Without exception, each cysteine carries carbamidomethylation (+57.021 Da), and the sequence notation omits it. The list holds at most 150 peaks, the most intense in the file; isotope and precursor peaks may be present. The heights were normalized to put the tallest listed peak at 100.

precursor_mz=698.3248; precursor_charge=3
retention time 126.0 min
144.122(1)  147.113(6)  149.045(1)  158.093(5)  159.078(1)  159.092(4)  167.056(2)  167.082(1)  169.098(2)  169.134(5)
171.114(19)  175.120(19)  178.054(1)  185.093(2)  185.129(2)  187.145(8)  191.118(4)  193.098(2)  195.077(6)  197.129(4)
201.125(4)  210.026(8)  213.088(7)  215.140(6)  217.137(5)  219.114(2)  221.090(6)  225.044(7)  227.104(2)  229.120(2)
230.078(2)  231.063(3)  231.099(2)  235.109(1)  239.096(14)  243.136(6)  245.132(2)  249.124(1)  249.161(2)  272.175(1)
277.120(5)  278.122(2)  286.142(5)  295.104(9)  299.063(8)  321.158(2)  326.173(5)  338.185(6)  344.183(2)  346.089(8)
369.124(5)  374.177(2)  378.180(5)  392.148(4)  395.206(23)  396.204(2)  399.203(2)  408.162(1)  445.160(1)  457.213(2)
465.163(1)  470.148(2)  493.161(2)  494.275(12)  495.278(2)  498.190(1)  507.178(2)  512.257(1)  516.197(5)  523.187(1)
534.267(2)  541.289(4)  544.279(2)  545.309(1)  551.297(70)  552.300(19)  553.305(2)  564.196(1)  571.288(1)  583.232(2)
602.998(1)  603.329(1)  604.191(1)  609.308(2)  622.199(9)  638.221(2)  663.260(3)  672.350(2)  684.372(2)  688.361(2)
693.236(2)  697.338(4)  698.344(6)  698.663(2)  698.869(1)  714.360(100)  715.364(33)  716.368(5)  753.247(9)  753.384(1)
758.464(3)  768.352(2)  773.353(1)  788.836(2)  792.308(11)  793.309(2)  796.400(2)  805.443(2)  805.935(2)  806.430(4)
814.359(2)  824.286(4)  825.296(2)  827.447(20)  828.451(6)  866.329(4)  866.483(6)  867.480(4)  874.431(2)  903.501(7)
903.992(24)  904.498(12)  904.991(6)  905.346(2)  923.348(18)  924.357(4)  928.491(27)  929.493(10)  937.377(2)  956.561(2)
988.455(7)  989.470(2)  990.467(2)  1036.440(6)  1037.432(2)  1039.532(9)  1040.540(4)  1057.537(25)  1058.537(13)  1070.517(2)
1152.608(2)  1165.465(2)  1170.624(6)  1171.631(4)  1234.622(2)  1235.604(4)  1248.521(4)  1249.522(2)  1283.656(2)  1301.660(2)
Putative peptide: AVDDDFEMIETLYGVGYR - confident, 99%
Mods: none; Precursor mass error: +3.2 ppm; Explained intensity: 67%; Bonds covered: 15 of 17; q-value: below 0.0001; Residues the ladder does not order: A1-V2
Peak identities:
158.093  y1-NH3
171.114  b2
175.120  y1
187.145  internal TL-CO
197.129  internal TL-H2O
213.088  internal ET-H2O
215.140  internal TL
217.137  internal MI-CO
231.063  internal DD
231.099  internal ET
243.136  internal IE
245.132  internal MI
249.124  internal FE-CO
277.120  internal FE
278.122  internal FE isotope
286.142  b3
321.158  y2-NH3
326.173  internal IET-H2O
338.185  y2
344.183  internal IET
346.089  internal DDD
374.177  internal EMI
378.180  y3-NH3
392.148  internal DFE
395.206  y3
408.162  internal FEM
445.160  internal VDDD
493.161  internal DDDF
494.275  y4
495.278  y4 isotope
498.190  b5-H2O
507.178  internal DDFE
516.197  b5
523.187  internal DFEM
534.267  y5-NH3
551.297  y5
552.300  y5 isotope
553.305  y5 2nd isotope
663.260  b6
714.360  y6
715.364  y6 isotope
716.368  y6 2nd isotope
792.308  b7
793.309  b7 isotope
827.447  y7
828.451  y7 isotope
905.346  b8-H2O
923.348  b8
924.357  b8 isotope
928.491  y8
929.493  y8 isotope
1036.440  b9
1039.532  y9-H2O
1040.540  y9-H2O isotope
1057.537  y9
1058.537  y9 isotope
1152.608  y10-H2O
1170.624  y10
1171.631  y10 isotope
1248.521  b11-H2O
1249.522  b11-H2O isotope
1283.656  y11-H2O
1301.660  y11

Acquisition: The protein sample was treated with trypsin for digestion. The measurements were made on Q Exactive.